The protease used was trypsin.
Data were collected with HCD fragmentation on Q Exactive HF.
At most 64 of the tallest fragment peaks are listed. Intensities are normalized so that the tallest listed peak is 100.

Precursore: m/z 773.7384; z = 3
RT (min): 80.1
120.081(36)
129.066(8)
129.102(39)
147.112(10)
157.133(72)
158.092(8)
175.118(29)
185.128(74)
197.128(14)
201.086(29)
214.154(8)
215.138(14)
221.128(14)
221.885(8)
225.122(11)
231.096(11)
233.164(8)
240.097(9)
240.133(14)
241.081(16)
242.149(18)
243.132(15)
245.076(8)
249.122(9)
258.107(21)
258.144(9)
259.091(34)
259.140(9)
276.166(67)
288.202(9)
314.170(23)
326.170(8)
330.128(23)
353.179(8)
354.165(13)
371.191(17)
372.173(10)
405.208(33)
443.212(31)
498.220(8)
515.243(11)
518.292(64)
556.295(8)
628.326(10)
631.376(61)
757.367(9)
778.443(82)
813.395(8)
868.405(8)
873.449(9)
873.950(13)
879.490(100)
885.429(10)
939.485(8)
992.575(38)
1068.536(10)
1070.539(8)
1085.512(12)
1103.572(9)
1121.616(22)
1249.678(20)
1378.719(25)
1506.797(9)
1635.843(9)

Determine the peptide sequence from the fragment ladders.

Precursor m/z = 773.7384, charge = 3+, neutral mass = 2318.193 Da.

y series | from C-terminus | start H2O + H+ (19.018):
y1 175.118: +156.100 = R
y2 276.166: +101.048 = T
y3 405.208: +129.042 = E
y4 518.292: +113.084 = L/I
y5 631.376: +113.084 = L/I
y6 778.443: +147.067 = F
y7 879.490: +101.047 = T
y8 992.575: +113.085 = L/I
y9 1121.616: +129.041 = E
y10 1249.678: +128.062 = Q
y11 1378.719: +129.041 = E
y13 1635.843: +257.124 = perhaps A + W, or E + K (order unknown)
From the end of the y ladder to the whole peptide (MH+): 683.36 = an unread stretch

b ions, from the N-terminus, starting at a proton (1.007):
b2 185.128: +184.121 = perhaps A + L/I (order unknown)
b3 314.170: +129.042 = E
b4 443.212: +129.042 = E
b5 556.295: +113.083 = L/I
b7 813.395: +257.100 = perhaps A + W, or C(+57.02) + P, or E + Q (order unknown)
b9 1070.539: +257.144 = perhaps E + K, or R + T (order unknown)

The complement of y 1635.843 lies 128.07 from b 556.295: Q
The complement of y 1635.843 lies 129.03 from b 813.395: E
The complement of y 1378.719 lies 128.09 from b 813.395: K

So far the sequence reads (184.121 Da)EELQEKEQELTFLLETR, with masses in place of the unread parts. I and L are not distinguished.

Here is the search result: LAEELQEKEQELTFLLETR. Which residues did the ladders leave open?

LA weighs 184.121, for the gap of 184.121.
The peptide's calculated mass is 2318.201 Da.

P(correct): 99%
Identified fragments:
120.08: Imm-F
157.13: a2+
158.09: y1-NH3+
175.12: y1+
185.13: b2+
197.13: internal LT-H2O
201.09: internal AE
214.15: internal LQ-CO
215.14: internal LT
221.13: internal TF-CO
225.12: internal EL-H2O
231.10: internal ET
240.10: internal QE-H2O
240.13: internal EK-H2O
241.08: internal EE-H2O
242.15: internal LQ
243.13: internal EL
249.12: internal TF
258.11: internal QE
258.14: internal EK
259.09: internal EE
259.14: y2-NH3+
276.17: y2+
314.17: b3+
330.13: internal AEE
353.18: internal ELQ-H2O
354.17: internal EEL-H2O
371.19: internal ELQ
372.17: internal EEL
405.21: y3+
443.21: b4+
515.24: internal QEKE
518.29: y4+
556.30: b5+
631.38: y5+
778.44: y6+
813.40: b7+
873.45: y14-H2O++
873.95: y14-NH3++
879.49: y7+
992.58: y8+
1070.54: b9+
1103.57: y18++
1121.62: y9+
1249.68: y10+
1378.72: y11+
1635.84: y13+